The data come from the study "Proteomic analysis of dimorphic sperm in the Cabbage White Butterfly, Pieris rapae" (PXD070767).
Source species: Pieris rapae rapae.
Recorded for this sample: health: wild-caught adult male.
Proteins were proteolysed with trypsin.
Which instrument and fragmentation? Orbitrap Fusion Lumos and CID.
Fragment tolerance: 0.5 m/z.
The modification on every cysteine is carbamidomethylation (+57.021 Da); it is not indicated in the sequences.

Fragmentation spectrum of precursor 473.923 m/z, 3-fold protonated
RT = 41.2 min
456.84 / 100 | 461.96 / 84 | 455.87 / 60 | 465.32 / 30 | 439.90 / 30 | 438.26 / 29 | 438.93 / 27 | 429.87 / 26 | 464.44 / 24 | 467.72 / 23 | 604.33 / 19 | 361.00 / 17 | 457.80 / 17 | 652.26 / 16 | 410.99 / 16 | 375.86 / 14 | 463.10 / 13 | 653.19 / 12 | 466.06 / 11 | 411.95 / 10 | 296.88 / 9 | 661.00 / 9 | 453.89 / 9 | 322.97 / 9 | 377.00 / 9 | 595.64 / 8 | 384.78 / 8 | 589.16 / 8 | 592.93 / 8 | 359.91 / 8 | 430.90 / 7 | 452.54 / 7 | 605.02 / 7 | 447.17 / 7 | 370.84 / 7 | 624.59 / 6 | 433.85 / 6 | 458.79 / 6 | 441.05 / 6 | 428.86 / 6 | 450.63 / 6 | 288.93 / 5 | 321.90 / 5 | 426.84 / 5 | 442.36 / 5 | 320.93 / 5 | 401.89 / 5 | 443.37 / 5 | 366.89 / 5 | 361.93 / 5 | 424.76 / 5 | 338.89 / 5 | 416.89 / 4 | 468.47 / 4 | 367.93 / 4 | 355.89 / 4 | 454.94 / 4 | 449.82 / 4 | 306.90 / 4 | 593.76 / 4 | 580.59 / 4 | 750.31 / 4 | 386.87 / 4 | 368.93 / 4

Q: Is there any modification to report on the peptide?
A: No, nothing to report.

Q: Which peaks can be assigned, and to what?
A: b7-18^2 375.86, y10^2 604.33, y5 652.26, y11^2 661.00

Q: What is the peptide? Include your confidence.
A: VIRPNSTYDNIK
Estimated probability: 0.95

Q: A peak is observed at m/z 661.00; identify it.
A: Identity of m/z 661.00: y11^2 - the last 11 residues (IRPNSTYDNIK), charge 2+.

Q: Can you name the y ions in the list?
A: y5, y10 and y11.